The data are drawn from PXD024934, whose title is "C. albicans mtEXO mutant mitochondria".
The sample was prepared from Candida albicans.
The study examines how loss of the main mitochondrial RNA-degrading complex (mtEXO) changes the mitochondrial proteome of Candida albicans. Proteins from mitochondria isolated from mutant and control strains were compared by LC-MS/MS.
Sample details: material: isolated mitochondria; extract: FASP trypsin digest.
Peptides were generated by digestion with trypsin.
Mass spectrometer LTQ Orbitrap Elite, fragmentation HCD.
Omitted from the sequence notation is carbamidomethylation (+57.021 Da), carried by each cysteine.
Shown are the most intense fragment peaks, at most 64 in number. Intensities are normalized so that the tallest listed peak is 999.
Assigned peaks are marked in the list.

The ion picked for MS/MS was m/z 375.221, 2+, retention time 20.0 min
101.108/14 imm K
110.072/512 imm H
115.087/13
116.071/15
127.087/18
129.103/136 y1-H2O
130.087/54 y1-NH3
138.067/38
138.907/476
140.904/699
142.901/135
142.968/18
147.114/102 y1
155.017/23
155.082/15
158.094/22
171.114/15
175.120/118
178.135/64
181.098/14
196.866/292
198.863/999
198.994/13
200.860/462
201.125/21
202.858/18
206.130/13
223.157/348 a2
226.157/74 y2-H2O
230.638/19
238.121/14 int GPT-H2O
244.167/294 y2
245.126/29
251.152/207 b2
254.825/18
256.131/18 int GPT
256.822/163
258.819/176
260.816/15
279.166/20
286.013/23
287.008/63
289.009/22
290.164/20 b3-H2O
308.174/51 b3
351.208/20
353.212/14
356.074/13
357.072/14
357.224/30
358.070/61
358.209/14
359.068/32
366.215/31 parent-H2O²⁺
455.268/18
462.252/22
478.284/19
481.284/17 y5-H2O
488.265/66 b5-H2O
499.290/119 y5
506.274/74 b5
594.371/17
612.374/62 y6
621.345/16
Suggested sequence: HIGPTPK
How sure: near certain
Calculated monoisotopic mass: 748.4232 Da
Source protein: Glycine cleavage system P protein (GCV2, A0A1D8PE97)
Residues: 45-51
Species: Candida albicans
Precursor neutral mass: 748.427 Da
Residues the ladder does not order: P4-T5